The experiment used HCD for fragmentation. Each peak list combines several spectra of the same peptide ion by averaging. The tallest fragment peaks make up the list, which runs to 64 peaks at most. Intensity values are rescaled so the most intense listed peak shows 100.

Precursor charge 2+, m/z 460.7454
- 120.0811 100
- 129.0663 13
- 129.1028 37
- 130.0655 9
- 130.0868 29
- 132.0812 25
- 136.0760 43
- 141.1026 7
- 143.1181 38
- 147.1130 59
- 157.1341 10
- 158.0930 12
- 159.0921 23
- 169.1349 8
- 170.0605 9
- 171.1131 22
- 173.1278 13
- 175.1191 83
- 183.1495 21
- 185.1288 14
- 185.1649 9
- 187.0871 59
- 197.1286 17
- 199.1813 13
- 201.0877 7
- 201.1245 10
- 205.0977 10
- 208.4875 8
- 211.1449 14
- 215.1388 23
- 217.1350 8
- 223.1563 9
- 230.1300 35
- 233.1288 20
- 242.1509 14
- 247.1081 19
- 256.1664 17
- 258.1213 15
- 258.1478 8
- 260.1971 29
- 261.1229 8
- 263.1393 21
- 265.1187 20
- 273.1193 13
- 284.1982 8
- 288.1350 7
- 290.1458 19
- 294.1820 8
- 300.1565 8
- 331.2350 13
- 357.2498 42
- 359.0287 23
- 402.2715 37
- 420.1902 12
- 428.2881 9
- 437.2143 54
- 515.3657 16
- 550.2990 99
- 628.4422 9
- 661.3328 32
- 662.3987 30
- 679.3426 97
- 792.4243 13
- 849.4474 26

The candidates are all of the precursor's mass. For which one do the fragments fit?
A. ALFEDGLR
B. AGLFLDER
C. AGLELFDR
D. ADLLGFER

It is C, AGLELFDR. Tally of matched b and y ions: 3 for A, 6 for B, 9 for C and 3 for D.

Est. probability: 99%
Fragment annotation:
120.0811,immonium F
129.0663,b(2)
158.0930,y(1)-NH3
175.1191,y(1)
242.1509,b(3)
273.1193,y(2)-NH3
290.1458,y(2)
300.1565,int(GLE)
420.1902,y(3)-NH3
437.2143,y(3)
550.2990,y(4)
661.3328,y(5)-H2O
679.3426,y(5)
792.4243,y(6)
849.4474,y(7)